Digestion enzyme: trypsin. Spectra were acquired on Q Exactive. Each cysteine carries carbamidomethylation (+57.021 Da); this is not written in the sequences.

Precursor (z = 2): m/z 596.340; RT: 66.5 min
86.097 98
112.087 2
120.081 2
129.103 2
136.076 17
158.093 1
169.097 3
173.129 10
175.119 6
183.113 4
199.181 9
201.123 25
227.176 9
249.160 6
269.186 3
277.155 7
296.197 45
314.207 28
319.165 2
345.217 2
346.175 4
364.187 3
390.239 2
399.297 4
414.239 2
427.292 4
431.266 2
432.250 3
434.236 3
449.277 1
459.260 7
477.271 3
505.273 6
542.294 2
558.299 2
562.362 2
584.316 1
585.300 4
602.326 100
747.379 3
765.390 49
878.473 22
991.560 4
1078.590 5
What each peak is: imm. L/I = 86.097, imm. R-NH3 = 112.087, imm. Y = 136.076, y1-NH3 = 158.093, int PA = 169.097, a2 = 173.129, y1 = 175.119, b2-H2O = 183.113, int LL-CO = 199.181, b2 = 201.123, int LL = 227.176, int LY-CO = 249.160, int LY = 277.155, b3-H2O = 296.197, b3 = 314.207, int LLY = 390.239, a4 = 399.297, b4 = 427.292, y4 = 434.236, int SLLY = 477.271, y5 = 505.273, y6-H2O = 584.316, y6-NH3 = 585.300, y6 = 602.326, y7-H2O = 747.379, y7 = 765.390, y8 = 878.473, y9 = 991.560, y10 = 1078.590
First choice: LSLLYPATTGR, probability 0.99
Formula: C54H90N14O16 | Share of listed intensity explained: 92% | Cleavages seen: 8 of 10